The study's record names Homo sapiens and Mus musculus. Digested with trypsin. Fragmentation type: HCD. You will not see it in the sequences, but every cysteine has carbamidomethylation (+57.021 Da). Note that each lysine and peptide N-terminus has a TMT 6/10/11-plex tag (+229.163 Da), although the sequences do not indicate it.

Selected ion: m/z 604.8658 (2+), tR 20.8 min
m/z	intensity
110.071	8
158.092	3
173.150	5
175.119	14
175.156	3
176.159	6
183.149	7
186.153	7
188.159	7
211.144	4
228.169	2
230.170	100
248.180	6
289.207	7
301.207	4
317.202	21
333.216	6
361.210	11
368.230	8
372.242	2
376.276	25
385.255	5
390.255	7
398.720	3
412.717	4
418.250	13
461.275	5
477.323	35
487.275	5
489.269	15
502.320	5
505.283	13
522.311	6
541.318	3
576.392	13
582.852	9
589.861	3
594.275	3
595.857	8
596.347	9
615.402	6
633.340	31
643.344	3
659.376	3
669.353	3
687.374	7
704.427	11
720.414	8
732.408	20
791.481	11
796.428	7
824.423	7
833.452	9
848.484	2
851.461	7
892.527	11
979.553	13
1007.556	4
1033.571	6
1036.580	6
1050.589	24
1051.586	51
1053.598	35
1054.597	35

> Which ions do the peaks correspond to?
376.276 is y1 +K; 477.323 is y2 +T; 576.392 is y3 +V; 791.481 is y5 +SQ; 892.527 is y6 +T; 317.202 is b1 +S; 418.250 is b2 +T; 505.283 is b3 +S; 633.340 is b4 +Q; 732.408 is b5 +V; 833.452 is b6 +T; 487.275 is b3-H2O; 289.207 is a1; 390.255 is a2; 595.857 is prec-H2O++; 596.347 is prec-NH3++; 230.170 is intact tag

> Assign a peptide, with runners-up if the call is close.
{"STSQVTK": "confident, 98%"}

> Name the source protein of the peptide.
Targeting protein for Xklp2 (Tpx2, A2APB8, Mus musculus), residues 252 to 258.

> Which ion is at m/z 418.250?
What appears at m/z 418.250 is b2, namely the first 2 residues (ST), charge 1+.

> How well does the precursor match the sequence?
We calculate m/z 604.8662, so the error is -0.6 ppm.